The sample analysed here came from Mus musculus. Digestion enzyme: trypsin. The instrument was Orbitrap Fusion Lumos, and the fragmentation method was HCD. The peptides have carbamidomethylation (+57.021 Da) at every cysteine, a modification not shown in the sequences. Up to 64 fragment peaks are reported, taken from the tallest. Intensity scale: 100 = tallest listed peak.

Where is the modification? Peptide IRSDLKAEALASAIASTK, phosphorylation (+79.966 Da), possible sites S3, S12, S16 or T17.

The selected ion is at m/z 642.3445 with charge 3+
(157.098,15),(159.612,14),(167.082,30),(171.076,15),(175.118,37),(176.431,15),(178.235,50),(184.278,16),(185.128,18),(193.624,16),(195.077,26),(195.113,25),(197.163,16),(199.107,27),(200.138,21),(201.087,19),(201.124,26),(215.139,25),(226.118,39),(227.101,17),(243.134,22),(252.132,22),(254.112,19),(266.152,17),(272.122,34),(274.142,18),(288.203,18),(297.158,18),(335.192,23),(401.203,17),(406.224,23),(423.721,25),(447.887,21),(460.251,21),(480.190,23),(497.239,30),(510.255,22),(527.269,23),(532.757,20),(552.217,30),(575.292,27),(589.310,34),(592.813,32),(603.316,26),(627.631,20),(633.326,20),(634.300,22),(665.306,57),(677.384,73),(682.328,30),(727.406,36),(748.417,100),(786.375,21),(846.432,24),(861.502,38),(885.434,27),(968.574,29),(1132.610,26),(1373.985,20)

b5 at 665.306, y7 at 677.384 and y8 at 748.417 can be matched with the modification on S3, but not with it on S12. Fits S3, not S16: b5 at 665.306, y7 at 677.384 and y8 at 748.417. The fragment evidence, b5 at 665.306, y7 at 677.384 and y8 at 748.417, agrees with S3 but not with T17. Modified at S3: IRS[+79.9663]DLKAEALASAIASTK.

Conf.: 99%
Marked peaks: y3 = 335.192, y4 = 406.224, y7 = 677.384, y8 = 748.417, y9 = 861.502, y12 = 1132.610, b4 = 552.217, b5 = 665.306, b8++ = 497.239, b9++ = 532.757, b10++ = 589.310, b7-H2O = 846.432, b7-H2O++ = 423.721, AEA-H2O internal = 254.112, AEA internal = 272.122